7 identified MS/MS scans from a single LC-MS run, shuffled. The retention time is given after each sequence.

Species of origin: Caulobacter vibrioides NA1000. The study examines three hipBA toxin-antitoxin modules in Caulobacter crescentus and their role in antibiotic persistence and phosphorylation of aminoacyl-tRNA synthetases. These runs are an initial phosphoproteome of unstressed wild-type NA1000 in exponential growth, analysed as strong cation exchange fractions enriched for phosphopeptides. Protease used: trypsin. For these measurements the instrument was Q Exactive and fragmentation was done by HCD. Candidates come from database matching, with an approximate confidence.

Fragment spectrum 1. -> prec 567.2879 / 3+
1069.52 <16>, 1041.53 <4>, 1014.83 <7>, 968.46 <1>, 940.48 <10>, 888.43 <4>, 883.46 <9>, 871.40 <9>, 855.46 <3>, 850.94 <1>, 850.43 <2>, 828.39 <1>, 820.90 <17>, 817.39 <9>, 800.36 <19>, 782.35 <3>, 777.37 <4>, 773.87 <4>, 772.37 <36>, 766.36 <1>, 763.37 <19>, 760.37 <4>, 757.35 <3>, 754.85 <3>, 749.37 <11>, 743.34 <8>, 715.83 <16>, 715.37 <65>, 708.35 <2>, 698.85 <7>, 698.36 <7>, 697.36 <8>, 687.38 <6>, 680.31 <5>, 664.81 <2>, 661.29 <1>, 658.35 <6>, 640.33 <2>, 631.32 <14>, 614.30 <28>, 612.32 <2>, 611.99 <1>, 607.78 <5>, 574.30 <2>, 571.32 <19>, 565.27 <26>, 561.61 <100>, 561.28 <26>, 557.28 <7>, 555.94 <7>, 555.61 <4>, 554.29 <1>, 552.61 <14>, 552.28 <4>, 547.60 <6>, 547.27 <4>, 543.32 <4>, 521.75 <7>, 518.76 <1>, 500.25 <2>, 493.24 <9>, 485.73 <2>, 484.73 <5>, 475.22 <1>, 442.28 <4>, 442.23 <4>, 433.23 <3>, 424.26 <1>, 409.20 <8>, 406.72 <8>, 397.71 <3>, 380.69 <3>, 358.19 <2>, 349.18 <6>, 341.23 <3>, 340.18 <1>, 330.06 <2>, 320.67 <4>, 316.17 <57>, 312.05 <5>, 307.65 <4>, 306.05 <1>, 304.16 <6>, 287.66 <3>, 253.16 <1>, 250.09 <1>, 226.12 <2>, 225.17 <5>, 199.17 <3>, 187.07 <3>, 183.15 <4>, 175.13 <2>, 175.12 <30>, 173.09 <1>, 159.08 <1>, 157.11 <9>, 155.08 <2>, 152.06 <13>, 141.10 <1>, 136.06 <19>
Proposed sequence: RLATESGPAGEGGGRER - near certain
Explained peaks: int. GP 155.08 | y1-H2O 157.11 | int. GE-CO 159.08 | int. AT 173.09 | y1 175.12 | int. GE 187.07 | int. GPA 226.12 | b2-NH3 253.16 | y5 2+ 287.66 | y2 304.16 | y6-NH3 2+ 307.65 | y6 2+ 316.17 | b6-H2O 2+ 320.67 | b3 341.23 | b7-H2O 2+ 349.18 | b7 2+ 358.19 | y7 2+ 380.69 | b8-H2O 2+ 397.71 | b8 2+ 406.72 | y8 2+ 409.20 | b4-H2O 424.26 | b9-H2O 2+ 433.23 | b9 2+ 442.23 | b4 442.28 | y10-NH3 2+ 484.73 | y10 2+ 493.24 | y4-NH3 500.25 | y11 2+ 521.75 | a5 543.32 | b5-NH3 554.29 | y5-NH3 557.28 | prec-H2O 3+ 561.28 | prec-NH3 3+ 561.61 | y12 2+ 565.27 | b5 571.32 | y5 574.30 | y6-NH3 614.30 | y6 631.32 | b6-H2O 640.33 | b6 658.35 | y14 2+ 680.31 | a7 687.38 | b7-H2O 697.36 | b15 2+ 698.85 | b7 715.37 | y15 2+ 715.83 | y7-NH3 743.34 | b16-NH3 2+ 754.85 | y7 760.37 | b16 2+ 763.37 | y16 2+ 772.37 | y8-NH3 800.36 | y8 817.39 | prec 2+ 850.43 | y9-NH3 871.40 | b9 883.46 | y9 888.43 | b10 940.48 | y10-NH3 968.46 | a11 1041.53 | b11 1069.52
Recorded at 10.7 min

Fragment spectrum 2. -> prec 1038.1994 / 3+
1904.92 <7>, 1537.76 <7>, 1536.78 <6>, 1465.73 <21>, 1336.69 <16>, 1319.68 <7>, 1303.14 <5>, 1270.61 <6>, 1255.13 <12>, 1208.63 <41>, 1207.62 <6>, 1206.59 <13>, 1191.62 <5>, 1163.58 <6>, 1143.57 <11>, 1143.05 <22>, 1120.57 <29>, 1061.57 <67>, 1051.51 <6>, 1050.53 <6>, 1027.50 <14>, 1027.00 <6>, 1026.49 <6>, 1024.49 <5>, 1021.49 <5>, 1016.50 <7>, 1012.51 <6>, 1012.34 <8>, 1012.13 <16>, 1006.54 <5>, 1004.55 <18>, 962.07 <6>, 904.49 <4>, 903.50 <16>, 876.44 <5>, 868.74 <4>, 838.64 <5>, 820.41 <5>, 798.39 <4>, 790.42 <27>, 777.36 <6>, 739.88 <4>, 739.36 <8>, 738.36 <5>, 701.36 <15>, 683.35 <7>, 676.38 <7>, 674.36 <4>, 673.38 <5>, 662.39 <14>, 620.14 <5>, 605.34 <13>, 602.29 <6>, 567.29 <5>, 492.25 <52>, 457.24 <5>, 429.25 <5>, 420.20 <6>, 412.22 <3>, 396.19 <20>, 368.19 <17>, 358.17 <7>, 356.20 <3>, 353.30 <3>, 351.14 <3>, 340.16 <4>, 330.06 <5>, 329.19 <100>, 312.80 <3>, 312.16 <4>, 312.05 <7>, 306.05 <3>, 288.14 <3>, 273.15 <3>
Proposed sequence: VGSGGVMLPNHAPLM(+15.99)VAEQFGTLNALYPGR - near certain
Explained peaks: int. GVM 288.14 | y3-NH3 312.16 | y3 329.19 | b5-H2O 340.16 | b5 358.17 | int. PNHA 420.20 | a6 429.25 | b6 457.24 | y4 492.25 | y5 605.34 | y6 676.38 | b8-H2O 683.35 | b8 701.36 | b15 2+ 739.36 | y7 790.42 | y8 903.50 | y9 1004.55 | y10 1061.57 | y11-NH3 1191.62 | y11 1208.63 | y12-NH3 1319.68 | y12 1336.69 | y13 1465.73 | y14 1536.78 | b19 1904.92
Recorded at 30.4 min

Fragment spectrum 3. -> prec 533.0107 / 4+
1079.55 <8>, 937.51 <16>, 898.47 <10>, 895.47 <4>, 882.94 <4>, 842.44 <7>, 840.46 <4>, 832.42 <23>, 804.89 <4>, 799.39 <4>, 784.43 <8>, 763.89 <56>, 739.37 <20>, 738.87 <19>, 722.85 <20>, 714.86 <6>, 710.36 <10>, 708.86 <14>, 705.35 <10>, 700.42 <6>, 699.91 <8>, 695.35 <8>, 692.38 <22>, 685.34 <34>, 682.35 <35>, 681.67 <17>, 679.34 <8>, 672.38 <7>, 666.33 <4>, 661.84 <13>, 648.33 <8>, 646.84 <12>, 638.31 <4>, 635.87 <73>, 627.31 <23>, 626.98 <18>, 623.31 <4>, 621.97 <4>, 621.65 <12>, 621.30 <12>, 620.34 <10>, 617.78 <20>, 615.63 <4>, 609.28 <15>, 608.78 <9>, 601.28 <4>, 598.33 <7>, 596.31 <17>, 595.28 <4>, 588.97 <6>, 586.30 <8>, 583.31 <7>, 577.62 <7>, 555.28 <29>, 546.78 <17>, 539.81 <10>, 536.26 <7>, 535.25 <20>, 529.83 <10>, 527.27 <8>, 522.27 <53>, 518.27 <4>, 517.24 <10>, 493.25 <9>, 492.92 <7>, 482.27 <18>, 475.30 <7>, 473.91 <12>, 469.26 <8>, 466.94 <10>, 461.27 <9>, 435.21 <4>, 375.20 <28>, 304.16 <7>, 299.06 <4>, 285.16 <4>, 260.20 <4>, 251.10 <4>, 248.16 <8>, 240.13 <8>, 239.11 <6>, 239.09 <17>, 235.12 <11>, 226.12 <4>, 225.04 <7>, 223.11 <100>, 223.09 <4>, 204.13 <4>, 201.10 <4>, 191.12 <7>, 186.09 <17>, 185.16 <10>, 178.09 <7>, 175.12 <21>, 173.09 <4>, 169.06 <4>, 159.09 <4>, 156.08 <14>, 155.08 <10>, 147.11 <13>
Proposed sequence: SYNTHYAGRPSPLYFAER - near certain
Explained peaks: y1 175.12 | a2 223.11 | b2 251.10 | y2 304.16 | y3 375.20 | y4 522.27 | y14 3+ 555.28 | y15 3+ 588.97 | b11-H2O 2+ 608.78 | b11 2+ 617.78 | y16 3+ 626.98 | y16 3+ 13C 627.31 | y11 2+ 646.84 | y12 2+ 682.35 | y5 685.34 | b13 2+ 722.85 | y13 2+ 763.89 | y14 2+ 832.42 | y15 2+ 882.94 | y7 895.47 | y9 1079.55
Recorded at 21.0 min

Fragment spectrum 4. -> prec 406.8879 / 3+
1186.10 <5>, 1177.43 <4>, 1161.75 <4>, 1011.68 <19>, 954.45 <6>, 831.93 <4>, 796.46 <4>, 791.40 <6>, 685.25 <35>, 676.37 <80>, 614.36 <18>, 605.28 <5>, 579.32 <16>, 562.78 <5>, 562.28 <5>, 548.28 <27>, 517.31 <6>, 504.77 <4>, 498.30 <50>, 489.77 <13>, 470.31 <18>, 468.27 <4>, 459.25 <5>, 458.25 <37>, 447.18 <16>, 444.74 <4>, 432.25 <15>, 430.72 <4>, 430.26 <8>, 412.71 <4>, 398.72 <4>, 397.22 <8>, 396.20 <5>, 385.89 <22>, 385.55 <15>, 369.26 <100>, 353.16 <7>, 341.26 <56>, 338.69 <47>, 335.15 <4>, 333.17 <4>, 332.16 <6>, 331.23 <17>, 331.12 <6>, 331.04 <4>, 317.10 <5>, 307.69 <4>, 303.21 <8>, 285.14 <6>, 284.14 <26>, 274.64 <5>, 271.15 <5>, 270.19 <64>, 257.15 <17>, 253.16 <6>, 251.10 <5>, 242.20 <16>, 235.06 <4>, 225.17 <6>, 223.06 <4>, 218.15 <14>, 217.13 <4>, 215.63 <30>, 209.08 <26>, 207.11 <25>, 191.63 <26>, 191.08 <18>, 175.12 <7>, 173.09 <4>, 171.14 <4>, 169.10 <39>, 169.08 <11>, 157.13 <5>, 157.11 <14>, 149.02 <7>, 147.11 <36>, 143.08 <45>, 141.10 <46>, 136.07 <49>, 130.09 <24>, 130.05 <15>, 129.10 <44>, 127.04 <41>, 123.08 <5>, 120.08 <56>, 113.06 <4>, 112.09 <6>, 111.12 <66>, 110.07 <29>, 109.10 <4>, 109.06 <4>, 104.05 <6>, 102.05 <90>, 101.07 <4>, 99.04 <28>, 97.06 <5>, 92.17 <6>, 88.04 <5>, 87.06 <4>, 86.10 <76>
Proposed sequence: LRGMM(+15.99)PWIAK - near certain
Explained peaks: immonium L/I 86.10 | immonium M 104.05 | immonium R-NH3 112.09 | y1-H2O 129.10 | y1-NH3 130.09 | y1 147.11 | y2 218.15 | a2 242.20 | b2-NH3 253.16 | b2 270.19 | y5 2+ 307.69 | y3 331.23 | prec-CH4SO 3+ 385.55 | prec-CH4SO 3+ 13C 385.89 | a4 430.26 | b4 458.25 | y4 517.31 | b5 605.28 | y5 614.36
Further peaks fit a co-eluting peptide: RLVEPAYDPFERK, 4+, precursor 405.72. Ions: y2 303.21 | b3 369.26 | b4 498.30 | y4 579.32 | y5 676.37 | y6 791.40
Recorded at 21.2 min

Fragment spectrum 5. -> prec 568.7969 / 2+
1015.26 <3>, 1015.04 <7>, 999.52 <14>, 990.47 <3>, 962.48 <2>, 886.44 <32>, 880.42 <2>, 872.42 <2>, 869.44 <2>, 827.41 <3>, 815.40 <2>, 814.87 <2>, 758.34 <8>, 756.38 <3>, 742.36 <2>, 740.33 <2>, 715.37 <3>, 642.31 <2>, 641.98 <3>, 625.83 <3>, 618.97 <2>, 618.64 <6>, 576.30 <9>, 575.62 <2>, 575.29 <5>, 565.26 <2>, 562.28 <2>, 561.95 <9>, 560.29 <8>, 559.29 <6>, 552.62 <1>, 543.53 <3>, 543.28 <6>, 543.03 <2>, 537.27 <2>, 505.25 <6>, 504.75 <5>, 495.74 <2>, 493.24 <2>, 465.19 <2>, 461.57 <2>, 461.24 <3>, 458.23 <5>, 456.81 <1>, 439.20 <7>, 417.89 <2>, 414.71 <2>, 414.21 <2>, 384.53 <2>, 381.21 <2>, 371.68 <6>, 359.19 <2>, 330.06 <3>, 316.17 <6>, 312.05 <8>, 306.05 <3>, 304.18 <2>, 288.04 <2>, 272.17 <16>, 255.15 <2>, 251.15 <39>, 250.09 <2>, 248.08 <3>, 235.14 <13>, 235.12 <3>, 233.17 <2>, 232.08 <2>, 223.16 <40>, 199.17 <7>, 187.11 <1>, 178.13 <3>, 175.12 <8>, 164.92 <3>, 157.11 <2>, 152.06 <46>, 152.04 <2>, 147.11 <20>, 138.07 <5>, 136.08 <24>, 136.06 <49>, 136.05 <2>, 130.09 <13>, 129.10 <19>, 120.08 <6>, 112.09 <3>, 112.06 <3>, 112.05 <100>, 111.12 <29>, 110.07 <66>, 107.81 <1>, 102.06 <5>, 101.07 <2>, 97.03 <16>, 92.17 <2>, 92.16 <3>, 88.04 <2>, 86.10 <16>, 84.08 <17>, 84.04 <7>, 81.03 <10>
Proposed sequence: HLAYRDAYK - near certain
Explained peaks: immonium K-NH3 84.08 | immonium L/I 86.10 | immonium D 88.04 | immonium H 110.07 | immonium R-NH3 112.09 | y1-H2O 129.10 | y1-NH3 130.09 | immonium Y 136.08 | y1 147.11 | a2 223.16 | b2 251.15 | b3-H2O 304.18 | y3 381.21 | b7 2+ 414.21 | b8 2+ 495.74 | prec-NH3 2+ 560.29 | b6 756.38 | y6 815.40 | b7 827.41 | y7 886.44 | a8 962.48 | b8 990.47 | y8 999.52
Recorded at 12.7 min

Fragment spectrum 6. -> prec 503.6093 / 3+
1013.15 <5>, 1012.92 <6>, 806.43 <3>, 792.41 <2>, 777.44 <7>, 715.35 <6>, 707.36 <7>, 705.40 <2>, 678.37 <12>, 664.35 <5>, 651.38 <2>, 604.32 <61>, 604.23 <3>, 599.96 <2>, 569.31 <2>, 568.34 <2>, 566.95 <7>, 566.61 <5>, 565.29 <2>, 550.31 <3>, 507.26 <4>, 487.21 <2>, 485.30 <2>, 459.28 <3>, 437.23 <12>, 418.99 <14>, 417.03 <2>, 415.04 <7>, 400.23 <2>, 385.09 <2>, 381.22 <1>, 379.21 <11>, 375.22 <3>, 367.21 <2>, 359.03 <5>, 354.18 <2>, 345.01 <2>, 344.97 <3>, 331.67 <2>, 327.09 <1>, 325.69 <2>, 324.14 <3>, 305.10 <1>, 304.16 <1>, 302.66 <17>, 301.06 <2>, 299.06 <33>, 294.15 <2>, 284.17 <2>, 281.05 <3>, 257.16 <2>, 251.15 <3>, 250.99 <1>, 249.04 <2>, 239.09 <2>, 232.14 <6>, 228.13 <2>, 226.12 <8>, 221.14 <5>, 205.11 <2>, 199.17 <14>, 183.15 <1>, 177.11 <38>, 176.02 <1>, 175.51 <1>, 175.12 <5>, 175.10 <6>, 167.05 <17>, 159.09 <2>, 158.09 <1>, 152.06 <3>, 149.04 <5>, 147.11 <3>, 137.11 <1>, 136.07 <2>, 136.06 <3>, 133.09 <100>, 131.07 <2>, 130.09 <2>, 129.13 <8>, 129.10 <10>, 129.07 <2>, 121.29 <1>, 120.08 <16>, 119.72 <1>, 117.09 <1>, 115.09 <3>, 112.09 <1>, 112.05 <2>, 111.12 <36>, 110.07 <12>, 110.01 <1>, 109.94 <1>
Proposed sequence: IWHLQVQPQFGR - near certain
Explained peaks: immonium H 110.07 | immonium R-NH3 112.09 | immonium F 120.08 | y1-NH3 158.09 | immonium W 159.09 | y1 175.12 | y2 232.14 | y5-NH3 2+ 294.15 | y5 2+ 302.66 | y3 379.21 | b3 437.23 | y4 507.26 | b4 550.31 | int. WHLQ 565.29 | y5 604.32 | b5 678.37 | y6-NH3 715.35 | b6 777.44
Recorded at 24.6 min

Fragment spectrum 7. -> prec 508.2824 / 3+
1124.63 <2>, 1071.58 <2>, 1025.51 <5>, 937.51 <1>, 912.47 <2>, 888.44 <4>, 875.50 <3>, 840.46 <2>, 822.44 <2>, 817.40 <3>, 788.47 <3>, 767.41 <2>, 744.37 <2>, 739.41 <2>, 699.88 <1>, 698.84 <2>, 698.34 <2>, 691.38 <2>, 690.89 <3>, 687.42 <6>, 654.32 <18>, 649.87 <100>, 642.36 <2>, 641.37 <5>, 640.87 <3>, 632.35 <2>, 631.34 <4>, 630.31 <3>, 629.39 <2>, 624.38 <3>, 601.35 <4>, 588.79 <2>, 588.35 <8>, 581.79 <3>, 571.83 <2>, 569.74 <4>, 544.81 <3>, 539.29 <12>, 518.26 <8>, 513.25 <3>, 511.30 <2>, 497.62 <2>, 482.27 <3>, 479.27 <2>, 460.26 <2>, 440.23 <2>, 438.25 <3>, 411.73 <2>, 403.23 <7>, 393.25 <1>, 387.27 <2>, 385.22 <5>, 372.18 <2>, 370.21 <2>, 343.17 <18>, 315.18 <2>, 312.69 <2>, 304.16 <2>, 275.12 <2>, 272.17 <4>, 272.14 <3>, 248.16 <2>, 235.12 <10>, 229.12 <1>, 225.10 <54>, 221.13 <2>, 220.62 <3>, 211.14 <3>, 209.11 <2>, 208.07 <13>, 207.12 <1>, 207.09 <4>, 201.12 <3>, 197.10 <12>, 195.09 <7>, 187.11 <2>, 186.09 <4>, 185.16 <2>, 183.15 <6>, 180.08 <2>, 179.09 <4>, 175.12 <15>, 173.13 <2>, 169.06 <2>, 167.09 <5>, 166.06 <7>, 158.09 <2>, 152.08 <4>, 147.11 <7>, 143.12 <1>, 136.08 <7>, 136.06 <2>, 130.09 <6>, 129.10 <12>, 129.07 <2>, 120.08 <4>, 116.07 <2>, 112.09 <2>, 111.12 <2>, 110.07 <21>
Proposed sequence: SHPLSSERIEVLR - near certain
Explained peaks: immonium H 110.07 | immonium R-NH3 112.09 | y1-NH3 158.09 | int. LS-CO 173.13 | y1 175.12 | int. PL-CO 183.15 | a2 197.10 | int. LS 201.12 | b2-H2O 207.09 | int. HP-CO 207.12 | int. PL 211.14 | b2 225.10 | int. EV 229.12 | int. HP 235.12 | y3 387.27 | y6 2+ 393.25 | y12 3+ 479.27 | y9 2+ 544.81 | y10 2+ 601.35 | y5 629.39 | y11-H2O 2+ 640.87 | y11-NH3 2+ 641.37 | y11 2+ 649.87 | y9-NH3 1071.58
Further peaks fit a co-eluting peptide: RDAPVDLPHHAGELDVER, 4+, precursor 507.26. Ions: y2 304.16 | b3 343.17 | y3 403.23 | b4 440.23 | y4 518.26 | b5 539.29 | b6 654.32 | y7 817.40 | y8 888.44 | y9 1025.51
Recorded at 18.0 min